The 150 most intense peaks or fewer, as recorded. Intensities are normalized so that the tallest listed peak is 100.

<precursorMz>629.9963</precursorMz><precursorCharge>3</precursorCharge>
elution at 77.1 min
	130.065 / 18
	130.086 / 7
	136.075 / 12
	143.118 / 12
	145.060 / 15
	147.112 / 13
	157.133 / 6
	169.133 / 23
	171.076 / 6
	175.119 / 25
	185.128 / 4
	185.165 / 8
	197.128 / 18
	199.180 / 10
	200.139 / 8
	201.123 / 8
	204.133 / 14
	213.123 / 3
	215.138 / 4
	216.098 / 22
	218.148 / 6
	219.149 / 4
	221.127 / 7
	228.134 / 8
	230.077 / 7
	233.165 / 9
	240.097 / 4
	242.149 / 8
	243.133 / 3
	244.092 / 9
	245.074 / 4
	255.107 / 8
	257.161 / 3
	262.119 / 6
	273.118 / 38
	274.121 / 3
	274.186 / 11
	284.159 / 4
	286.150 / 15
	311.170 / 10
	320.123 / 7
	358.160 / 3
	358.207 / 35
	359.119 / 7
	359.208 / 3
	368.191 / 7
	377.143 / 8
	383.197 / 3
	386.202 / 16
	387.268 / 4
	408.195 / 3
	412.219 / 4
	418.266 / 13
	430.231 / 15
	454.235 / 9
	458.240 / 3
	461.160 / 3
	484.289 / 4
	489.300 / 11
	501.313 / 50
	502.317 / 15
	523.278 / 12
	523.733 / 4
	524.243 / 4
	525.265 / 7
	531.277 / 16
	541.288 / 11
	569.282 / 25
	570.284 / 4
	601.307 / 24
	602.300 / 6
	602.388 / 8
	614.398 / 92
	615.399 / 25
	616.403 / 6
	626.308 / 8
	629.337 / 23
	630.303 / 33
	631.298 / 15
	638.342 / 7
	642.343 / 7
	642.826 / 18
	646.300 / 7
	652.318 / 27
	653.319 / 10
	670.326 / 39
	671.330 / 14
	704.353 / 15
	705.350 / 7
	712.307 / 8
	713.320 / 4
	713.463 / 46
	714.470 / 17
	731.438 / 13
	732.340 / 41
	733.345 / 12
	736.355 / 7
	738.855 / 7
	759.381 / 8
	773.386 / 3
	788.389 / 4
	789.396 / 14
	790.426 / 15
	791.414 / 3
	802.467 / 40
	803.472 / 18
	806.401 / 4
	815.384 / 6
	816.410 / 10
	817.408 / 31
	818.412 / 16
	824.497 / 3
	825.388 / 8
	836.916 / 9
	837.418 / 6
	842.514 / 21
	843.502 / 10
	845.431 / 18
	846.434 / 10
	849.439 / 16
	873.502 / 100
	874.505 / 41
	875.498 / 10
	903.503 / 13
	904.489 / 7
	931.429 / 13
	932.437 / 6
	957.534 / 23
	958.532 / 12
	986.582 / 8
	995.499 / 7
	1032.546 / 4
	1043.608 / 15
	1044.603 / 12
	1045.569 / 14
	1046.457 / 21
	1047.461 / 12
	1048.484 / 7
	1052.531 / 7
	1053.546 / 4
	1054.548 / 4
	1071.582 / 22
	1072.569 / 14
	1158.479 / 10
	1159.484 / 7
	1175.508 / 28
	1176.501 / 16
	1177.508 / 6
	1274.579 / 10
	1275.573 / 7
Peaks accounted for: 175.119: y_1 +R | 274.186: y_2 +V | 387.268: y_3 +I | 501.313: y_4 +N | 614.398: y_5 +I | 713.463: y_6 +V | 842.514: y_7 +E | 957.534: y_8 +D | 1071.582: y_9 +N | 286.150: b_2 +RE | 383.197: b_3 +P | 569.282: b_4 +W | 670.326: b_5 +T | 817.408: b_6 +F | 931.429: b_7 +N | 1046.457: b_8 +D | 523.733: b_8^2 | 1175.508: b_9 +E | 1274.579: b_10 +V | 257.161: y_2-NH3 | 484.289: y_4-NH3 | 824.497: y_7-H2O | 601.307: y_10-NH3^2 | 652.318: b_5-H2O | 1158.479: b_9-NH3 | 541.288: a_4 | 359.119: internal NDE | 377.143: internal FND | 646.300: internal PWTFN | 502.317: y_4+i | 570.284: b_4+i | 615.399: y_5+i | 616.403: y_5+2i | 653.319: b_5-H2O+i | 671.330: b_5+i | 714.470: y_6+i | 818.412: b_6+i | 932.437: b_7+i | 958.532: y_8+i | 1047.461: b_8+i | 1159.484: b_9-NH3+i | 1275.573: b_10+i
Candidate: REPWTFNDEVINIVR
Estimated confidence: 0.99
Other contenders: n/a
Modifications: none
Chemical formula: C85H130N24O25
Theoretical neutral mass: 1886.9639 Da
Error: +1.7 ppm
Bond coverage: 13 of 14
Protein: Glucosidase II subunit alpha (A0A7M6URH4)
Stretches of unproven order: R1-E2

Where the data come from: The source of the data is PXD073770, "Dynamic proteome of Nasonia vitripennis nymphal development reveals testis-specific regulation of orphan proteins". Sample: Nasonia vitripennis. Cleavage enzyme: trypsin. Tandem mass spectra were obtained on Q Exactive HF.